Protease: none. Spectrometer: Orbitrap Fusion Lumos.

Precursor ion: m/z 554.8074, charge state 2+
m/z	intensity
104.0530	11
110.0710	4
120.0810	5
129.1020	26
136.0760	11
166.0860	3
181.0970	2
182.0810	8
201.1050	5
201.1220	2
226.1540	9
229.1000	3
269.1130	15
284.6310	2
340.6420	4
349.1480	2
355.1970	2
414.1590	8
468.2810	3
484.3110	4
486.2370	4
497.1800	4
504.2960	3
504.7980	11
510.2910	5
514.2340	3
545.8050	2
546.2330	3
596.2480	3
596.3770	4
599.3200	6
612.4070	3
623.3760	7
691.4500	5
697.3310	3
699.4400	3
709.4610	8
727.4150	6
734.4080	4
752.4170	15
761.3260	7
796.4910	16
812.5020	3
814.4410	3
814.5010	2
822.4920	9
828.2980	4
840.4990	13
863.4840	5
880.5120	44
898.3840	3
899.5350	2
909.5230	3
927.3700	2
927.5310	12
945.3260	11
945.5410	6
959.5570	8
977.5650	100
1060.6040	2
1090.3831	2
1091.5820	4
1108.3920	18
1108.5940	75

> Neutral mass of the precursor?
1107.600 Da, calculated as (m/z − 1.00728) × 2.

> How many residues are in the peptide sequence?
Number of residues: 9.

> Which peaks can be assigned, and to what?
182.0810 y1 +Y, 269.1130 y2 +S, 510.2910 y4 +KL, 623.3760 y5 +L, 752.4170 y6 +E, 880.5120 y7 +K, 977.5650 y8 +P, 229.1000 b2 +MP, 486.2370 b4 +KE, 599.3200 b5 +L, 727.4150 b6 +K, 840.4990 b7 +L, 927.5310 b8 +S, 734.4080 y6-H2O, 863.4840 y7-NH3, 959.5570 y8-H2O, 822.4920 b7-H2O, 909.5230 b8-H2O, 201.1050 a2, 812.5020 a7, 899.5350 a8, 545.8050 p-H2O++, 201.1220 internal-LS, 226.1540 internal-PK, 355.1970 internal-PKE, 468.2810 internal-PKEL, 484.3110 internal-ELKL, 596.3770 internal-PKELK, 709.4610 internal-PKELKL, 104.0530 immonium M, 136.0760 immonium Y

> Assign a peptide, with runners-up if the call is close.
MPKELKLSY, confident, 99%

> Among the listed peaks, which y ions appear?
y1, y2, y4, y5, y6, y7 and y8.

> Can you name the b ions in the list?
b2, b4, b5, b6, b7 and b8.

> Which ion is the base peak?
At m/z 977.5650: y8, corresponding to the last 8 residues (PKELKLSY), charge 1+.